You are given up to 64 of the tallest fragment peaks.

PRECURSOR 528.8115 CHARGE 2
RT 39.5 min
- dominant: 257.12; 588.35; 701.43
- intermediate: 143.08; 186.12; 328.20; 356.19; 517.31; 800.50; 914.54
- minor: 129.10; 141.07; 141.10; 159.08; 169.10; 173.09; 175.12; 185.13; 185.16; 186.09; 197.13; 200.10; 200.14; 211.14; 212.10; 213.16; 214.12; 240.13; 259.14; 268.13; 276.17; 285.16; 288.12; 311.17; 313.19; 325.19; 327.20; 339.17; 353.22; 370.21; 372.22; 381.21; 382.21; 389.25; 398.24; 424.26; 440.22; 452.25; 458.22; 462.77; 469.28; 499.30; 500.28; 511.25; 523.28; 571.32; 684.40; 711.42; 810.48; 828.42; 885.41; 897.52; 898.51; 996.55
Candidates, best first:
  AANVLAQITR - 99%
Calculated mass: 1055.6087 Da
Mass error: -0.3 ppm
Explained intensity: 86%
Bonds covered: 8 of 9
From protein: Propionyl CoA carboxylase beta subunit (lpg1827, Q5ZUH1)
Species: Legionella pneumophila
Measured neutral mass: 1055.608 Da
Cleavage: one end was not made by the enzyme
Annotated peaks:
y6 701.43
y5 588.35
b3 257.12
int(NV-CO) 186.12
y7 800.50
b2 143.08
a4 328.20
y8 914.54
y4 517.31
b4 356.19
int(NV) 214.12
y1 175.12
int(AN) 186.09
y2 276.17
y3 389.25
int(ANV) 285.16
int(LAQ) 313.19
int(NVL) 327.20
y6-NH3 684.40
y2-NH3 259.14
int(AQ) 200.10
y4-NH3 500.28
b5-NH3 452.25
y3-NH3 372.22
y8-NH3 897.52
y5-NH3 571.32
y4-H2O 499.30
b5 469.28
int(LA) 185.13
int(ANVL) 398.24
int(VL) 213.16
b4-NH3 339.17
int(VL-CO) 185.16

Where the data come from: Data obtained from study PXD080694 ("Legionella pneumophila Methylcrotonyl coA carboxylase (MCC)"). Organisms in this study: Legionella pneumophila subsp. pneumophila and Legionella pneumophila subsp. pneumophila str. Philadelphia 1. Conditions of this sample: strain: Philadelphia 1 (ATCC 33152); extract: StrepXT affinity purification, SDS-PAGE gel band. Protease: trypsin. What were the spectra measured on? Orbitrap Exploris 240.